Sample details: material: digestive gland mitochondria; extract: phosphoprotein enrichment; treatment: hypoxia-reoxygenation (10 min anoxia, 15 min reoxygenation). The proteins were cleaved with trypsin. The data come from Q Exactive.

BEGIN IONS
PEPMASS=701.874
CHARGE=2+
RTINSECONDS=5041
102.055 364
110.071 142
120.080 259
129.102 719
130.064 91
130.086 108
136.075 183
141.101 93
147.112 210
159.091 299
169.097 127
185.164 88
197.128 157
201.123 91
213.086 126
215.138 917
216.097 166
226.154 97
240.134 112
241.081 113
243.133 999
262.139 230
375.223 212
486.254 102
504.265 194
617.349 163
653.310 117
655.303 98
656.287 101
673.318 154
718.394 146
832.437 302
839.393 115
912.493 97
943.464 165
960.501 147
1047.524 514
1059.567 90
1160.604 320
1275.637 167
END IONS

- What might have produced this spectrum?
  LELSQNTLEIDK (prob. 0.99)

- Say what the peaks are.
  y1 = 147.112 | y2 = 262.139 | y3 = 375.223 | y4 = 504.265 | y5 = 617.349 | y6 = 718.394 | y7 = 832.437 | y8 = 960.501 | y9 = 1047.524 | y10 = 1160.604 | b2 = 243.133 | y1-H2O = 129.102 | y1-NH3 = 130.086 | y4-H2O = 486.254 | y8-NH3 = 943.464 | a2 = 215.138 | internal LS = 201.123 | internal SQ = 216.097 | imm E = 102.055

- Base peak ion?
  The peak at m/z 243.133 comes from b2, that is, the first 2 residues (LE), charge 1+.

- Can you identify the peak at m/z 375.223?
  The identity of the m/z 375.223 peak is y3: the last 3 residues (IDK), charge 1+.

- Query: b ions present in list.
  b2.